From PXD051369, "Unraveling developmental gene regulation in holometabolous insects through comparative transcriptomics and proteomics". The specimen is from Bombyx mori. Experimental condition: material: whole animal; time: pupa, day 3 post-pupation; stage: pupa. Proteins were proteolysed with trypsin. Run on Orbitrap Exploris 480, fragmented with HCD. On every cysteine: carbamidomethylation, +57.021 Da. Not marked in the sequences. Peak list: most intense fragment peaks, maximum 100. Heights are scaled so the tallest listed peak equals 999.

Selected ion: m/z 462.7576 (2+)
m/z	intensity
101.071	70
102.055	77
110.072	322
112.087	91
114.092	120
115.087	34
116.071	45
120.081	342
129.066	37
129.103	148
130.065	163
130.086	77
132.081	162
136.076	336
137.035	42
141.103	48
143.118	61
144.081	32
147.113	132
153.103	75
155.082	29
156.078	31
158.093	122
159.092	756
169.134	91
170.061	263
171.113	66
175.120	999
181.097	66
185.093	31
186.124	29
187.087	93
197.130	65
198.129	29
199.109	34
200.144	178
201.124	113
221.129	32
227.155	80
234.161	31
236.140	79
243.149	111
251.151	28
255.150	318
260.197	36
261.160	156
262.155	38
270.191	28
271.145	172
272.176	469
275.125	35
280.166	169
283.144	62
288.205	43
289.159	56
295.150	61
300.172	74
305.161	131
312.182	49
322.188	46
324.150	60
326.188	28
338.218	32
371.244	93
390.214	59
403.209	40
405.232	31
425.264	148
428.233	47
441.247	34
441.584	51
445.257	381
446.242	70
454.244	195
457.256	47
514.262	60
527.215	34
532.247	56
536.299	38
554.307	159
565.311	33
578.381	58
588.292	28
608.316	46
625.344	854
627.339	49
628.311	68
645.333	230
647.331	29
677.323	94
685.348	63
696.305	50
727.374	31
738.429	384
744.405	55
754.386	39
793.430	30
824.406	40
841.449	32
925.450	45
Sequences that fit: {"WLAELHR": 0.99}
Mods: none
Formula: C43H65N13O10
Theoretical neutral mass: 923.4977 Da
Matched intensity: 42%
Precursor neutral mass: 923.501 Da
Order not fixed by the main ion series: none
Labelled peaks: 175.120 is y1, 625.344 is y5, 159.092 is immonium W, 272.176 is a2, 738.429 is y6, 110.072 is immonium H, 454.244 is precursor-NH3(2+), 554.307 is y4, 425.264 is y3, 158.093 is y1-NH3, 112.087 is immonium R-NH3, 102.055 is immonium E, 300.172 is b2, 295.150 is y2-NH3, 312.182 is y2, 608.316 is y5-NH3, 536.299 is y4-H2O, 251.151 is int(LH)